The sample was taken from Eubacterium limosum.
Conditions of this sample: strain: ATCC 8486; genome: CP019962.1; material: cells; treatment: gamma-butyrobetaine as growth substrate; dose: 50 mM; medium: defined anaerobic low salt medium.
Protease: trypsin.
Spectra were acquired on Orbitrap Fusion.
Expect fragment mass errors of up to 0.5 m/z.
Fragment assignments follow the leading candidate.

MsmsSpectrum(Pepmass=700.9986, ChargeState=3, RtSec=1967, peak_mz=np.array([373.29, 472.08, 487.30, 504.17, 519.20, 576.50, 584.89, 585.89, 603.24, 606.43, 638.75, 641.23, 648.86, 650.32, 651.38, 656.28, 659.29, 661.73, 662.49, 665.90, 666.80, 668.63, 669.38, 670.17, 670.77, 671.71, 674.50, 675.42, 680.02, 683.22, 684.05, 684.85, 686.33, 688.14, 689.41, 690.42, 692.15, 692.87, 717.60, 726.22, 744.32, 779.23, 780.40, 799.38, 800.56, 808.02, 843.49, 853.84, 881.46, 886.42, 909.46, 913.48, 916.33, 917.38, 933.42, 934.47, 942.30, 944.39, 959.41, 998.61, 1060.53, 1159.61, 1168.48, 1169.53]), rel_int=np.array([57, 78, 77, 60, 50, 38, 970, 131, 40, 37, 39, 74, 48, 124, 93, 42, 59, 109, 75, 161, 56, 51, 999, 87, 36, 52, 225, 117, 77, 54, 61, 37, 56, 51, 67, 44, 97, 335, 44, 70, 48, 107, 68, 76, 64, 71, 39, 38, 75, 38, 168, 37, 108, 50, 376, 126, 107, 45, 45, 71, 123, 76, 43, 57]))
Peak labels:
mz,ion
373.29,y3
487.30,y4
650.32,y5
779.23,y6
942.30,y7
1168.48,y9
584.89,y9^2+
909.46,y15^2+
504.17,b5
933.42,b9
1159.61,b11
661.73,b12^2+
780.40,y6 M+1
934.47,b9 M+1
Rank 1: GLLGYNDSLPEYEYNPEK (confident)
Modifications: none | Calculated mass: 2099.9688 Da | Intensity explained: 35% | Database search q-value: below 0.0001